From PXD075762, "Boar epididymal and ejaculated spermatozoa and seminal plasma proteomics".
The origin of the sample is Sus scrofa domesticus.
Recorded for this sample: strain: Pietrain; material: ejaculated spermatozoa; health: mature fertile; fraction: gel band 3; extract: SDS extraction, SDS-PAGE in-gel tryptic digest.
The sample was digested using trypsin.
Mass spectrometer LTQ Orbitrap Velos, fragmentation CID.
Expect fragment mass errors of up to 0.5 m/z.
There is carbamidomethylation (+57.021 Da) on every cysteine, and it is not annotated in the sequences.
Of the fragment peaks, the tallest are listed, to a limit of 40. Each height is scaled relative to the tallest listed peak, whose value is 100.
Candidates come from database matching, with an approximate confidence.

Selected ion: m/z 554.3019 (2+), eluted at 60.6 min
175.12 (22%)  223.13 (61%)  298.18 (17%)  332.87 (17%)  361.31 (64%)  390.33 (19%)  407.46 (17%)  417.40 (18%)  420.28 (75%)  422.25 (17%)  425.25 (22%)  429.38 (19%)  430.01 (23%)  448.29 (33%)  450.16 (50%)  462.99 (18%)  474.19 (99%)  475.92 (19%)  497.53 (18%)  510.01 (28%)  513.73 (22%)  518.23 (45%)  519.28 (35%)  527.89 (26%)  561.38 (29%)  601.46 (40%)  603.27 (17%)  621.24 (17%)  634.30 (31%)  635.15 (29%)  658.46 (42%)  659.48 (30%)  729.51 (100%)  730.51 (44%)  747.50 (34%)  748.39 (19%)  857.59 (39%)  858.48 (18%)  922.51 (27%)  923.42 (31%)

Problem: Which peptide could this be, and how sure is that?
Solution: SYQALALWR
Confidence in the match: 0.99

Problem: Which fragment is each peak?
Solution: {"175.12": "y1", "361.31": "y2", "474.19": "y3", "658.46": "y5", "729.51": "y6", "857.59": "y7", "429.38": "y7++", "450.16": "b4", "634.30": "b6", "747.50": "b7", "223.13": "a2", "422.25": "a4", "730.51": "y6 isotope", "748.39": "b7 isotope", "858.48": "y7 isotope"}

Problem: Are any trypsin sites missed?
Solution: No missed cleavages.